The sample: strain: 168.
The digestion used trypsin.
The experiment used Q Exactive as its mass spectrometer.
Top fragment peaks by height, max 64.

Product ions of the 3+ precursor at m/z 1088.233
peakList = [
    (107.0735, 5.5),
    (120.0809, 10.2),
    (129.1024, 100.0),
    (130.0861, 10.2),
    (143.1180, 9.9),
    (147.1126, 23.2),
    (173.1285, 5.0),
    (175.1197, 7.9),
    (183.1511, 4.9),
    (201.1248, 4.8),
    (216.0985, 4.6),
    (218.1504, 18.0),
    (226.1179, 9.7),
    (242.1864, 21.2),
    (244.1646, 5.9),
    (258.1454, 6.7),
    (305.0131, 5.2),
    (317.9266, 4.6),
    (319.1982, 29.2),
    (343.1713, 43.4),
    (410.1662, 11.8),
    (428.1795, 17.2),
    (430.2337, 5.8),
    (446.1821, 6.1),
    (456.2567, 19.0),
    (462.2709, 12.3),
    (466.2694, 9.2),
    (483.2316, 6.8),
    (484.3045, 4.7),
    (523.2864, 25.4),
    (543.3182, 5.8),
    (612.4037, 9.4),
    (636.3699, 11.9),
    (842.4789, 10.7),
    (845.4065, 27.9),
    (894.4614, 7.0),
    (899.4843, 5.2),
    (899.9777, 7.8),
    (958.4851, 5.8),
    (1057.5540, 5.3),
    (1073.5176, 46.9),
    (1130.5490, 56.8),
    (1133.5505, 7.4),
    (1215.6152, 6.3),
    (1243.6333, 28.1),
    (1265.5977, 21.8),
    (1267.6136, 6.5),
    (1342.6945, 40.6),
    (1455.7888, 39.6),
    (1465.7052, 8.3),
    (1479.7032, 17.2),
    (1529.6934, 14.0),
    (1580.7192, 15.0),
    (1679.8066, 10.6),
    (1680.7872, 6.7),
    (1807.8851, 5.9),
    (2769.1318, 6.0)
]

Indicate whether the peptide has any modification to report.
Modifications to report: none.

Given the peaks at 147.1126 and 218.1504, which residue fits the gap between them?
Peak-to-peak difference 71.0378; matches alanine (A), residue mass 71.0371.

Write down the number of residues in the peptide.
Peptide length = 29 residues.

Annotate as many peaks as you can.
y1 = 147.11 | y2 = 218.15 | y3 = 319.20 | y4 = 466.27 | y5 = 523.29 | y6 = 636.37 | y8 = 894.46 | y11 = 1265.60 | y13 = 1465.71 | y14 = 1580.72 | y15 = 1679.81 | y16 = 1807.89 | b3 = 343.17 | b4 = 456.26 | b7 = 845.41 | b8 = 958.49 | b9 = 1073.52 | b10 = 1130.55 | b11 = 1243.63 | b12 = 1342.69 | b13 = 1455.79 | b16++ = 899.48 | y1-H2O = 129.10 | y1-NH3 = 130.09 | y2-NH3 = 201.12 | y10-NH3 = 1133.55 | IK internal = 242.19 | F immonium = 120.08

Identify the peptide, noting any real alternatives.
{"RADLPYEIDGIVIKVDSLDQQEELGFTAK": "high"}

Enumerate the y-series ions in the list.
y1, y2, y3, y4, y5, y6, y8, y11, y13, y14, y15 and y16.

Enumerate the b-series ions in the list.
b3, b4, b7, b8, b9, b10, b11, b12, b13 and b16.

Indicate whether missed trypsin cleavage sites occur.
Yes, 2: after R1 and K14.